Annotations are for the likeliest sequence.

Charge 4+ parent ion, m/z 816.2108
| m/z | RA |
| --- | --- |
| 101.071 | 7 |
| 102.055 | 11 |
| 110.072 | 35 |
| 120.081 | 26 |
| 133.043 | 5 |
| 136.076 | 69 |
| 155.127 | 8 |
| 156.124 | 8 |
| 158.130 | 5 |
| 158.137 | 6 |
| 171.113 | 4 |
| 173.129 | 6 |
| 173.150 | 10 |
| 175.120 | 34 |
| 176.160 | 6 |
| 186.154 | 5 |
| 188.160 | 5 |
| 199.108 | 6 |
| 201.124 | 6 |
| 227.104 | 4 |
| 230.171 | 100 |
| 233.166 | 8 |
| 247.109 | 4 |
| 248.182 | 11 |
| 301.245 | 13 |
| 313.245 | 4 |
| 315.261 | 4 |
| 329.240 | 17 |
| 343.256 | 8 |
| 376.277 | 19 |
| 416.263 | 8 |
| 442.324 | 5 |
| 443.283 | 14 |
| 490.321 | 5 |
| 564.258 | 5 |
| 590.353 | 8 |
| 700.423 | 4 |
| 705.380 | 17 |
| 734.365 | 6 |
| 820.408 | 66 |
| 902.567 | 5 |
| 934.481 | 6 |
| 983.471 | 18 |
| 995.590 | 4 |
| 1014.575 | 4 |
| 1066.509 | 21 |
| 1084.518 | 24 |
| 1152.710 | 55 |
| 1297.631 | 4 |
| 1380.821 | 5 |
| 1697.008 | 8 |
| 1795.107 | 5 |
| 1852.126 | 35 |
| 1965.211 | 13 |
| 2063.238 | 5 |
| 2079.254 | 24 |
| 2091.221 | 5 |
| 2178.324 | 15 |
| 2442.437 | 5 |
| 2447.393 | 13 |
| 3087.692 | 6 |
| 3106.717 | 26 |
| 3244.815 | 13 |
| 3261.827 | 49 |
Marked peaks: 175.12 (y1 +R), 416.26 (y3 +IQ), 902.57 (y5 +K[+229.1629]E), 1152.71 (y7 +HI), 1795.11 (y11), 1852.13 (y12 +G), 1965.21 (y13 +L), 2079.25 (y14 +N), 2178.32 (y15 +V), 2442.44 (y17 +YT), 329.24 (b1 +[+229.1629]-V), 443.28 (b2 +N), 590.35 (b3 +F), 705.38 (b4 +D), 820.41 (b5 +D), 983.47 (b6 +Y), 1084.52 (b7 +T), 1297.63 (b9 +VN), 1066.51 (b7-H2O), 301.25 (a1), 3261.83 (precursor), 171.11 (int(LG)), 173.13 (int(TV-CO)), 201.12 (int(TV)), 101.07 (imm(Q)), 102.06 (imm(E)), 110.07 (imm(H)), 120.08 (imm(F)), 136.08 (imm(Y)), 230.17 (intact tag)
Candidate sequences:
1) [+229.1629]-VNFDDYTVNLGGLK[+229.1629]DHIK[+229.1629]EIQR (very high, 99%)
Mods: a TMT 6/10/11-plex tag on the N-terminus, a TMT 6/10/11-plex tag on K14 and a TMT 6/10/11-plex tag on K18; Elemental formula: C138[13C]12H240N35[15N]3O42; Precursor mass error: +0.5 ppm; Share of listed intensity explained: 74%; Bonds covered: 15 of 21; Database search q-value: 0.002; Protein: Glutamine--fructose-6-phosphate aminotransferase [isomerizing] 1 (GFPT1, Q06210); Position in protein: 362-383; Taxon: Homo sapiens; Residues the ladder does not order: G12-D15, H16-I17, K18-E19, I20-Q21

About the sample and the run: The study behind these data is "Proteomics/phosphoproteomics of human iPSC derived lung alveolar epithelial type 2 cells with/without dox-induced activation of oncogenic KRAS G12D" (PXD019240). Sample origin: Homo sapiens. Experimental condition: strain: iPSC line with NKX2-1 GFP and SFTPC tdTomato reporters; material: iPSC-derived alveolar epithelial type 2 cells; genotype: doxycycline-inducible KRAS G12D in AAVS1; extract: whole proteome; tmt mix: doxycycline vs vehicle. The enzyme used for digestion was trypsin. Measurements were performed with Q Exactive HF-X as the instrument. Fragment m/z values are singly charged equivalents where a charge could be assigned, and as recorded otherwise.